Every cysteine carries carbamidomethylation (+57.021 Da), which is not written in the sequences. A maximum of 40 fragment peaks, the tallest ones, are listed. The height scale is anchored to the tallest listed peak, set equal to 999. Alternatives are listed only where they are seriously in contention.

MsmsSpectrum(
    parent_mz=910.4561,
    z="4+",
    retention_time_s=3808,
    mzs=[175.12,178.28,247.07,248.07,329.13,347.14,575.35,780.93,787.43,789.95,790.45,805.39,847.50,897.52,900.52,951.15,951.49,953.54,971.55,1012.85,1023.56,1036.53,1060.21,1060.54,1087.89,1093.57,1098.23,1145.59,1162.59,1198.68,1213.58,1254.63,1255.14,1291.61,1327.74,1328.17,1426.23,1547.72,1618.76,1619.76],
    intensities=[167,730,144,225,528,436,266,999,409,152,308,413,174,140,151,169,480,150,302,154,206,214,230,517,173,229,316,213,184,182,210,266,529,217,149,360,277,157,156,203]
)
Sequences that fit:
- CSVIAAAN(+0.98)PVFGQYDVNRDPHQNIALPDSLLSR | 70%
- CSVIAAANPVFGQYDVNRDPHQNIALPDSLLSR via the M+1 peak | 10%
Neutral mass: 3637.795 Da
Explained peaks (best match): y1 175.12 | b2 248.07 | b3-H2O 329.13 | b3 347.14 | y5 575.35 | y14^2+ 780.93 | y7 787.43 | y8 900.52 | y25^3+ 951.15 | y25^3+ isotope 951.49 | y9-H2O 953.54 | y9 971.55 | y29^3+ 1060.54 | y30^3+ 1098.23 | y11 1198.68 | y22^2+ 1254.63 | y22^2+ isotope 1255.14 | y23^2+ 1328.17 | y25^2+ 1426.23

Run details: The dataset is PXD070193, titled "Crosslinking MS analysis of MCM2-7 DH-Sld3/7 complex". Sample origin: Saccharomyces cerevisiae. Crosslinking mass spectrometry was used to check the 3D organisation of the phosphorylated MCM2-7 double hexamer bound to Sld3-Sld7, especially the flexible Sld3/7 regions, in support of cryo-EM models. A single BS3-crosslinked preparation was digested and fractionated by size exclusion chromatography, and each fraction was analysed by LC-MS/MS, with some fractions injected twice. Sample details: run type: fraction series; material: purified MCM2-7 double hexamer-Sld3/Sld7 protein complex; treatment: BS3 crosslinking; dose: 5 mM BS3; extract: tryptic peptides, size exclusion enriched crosslinked peptides; fraction: SEC fraction 6. The sample was digested using trypsin. Instrument = Orbitrap Fusion Lumos.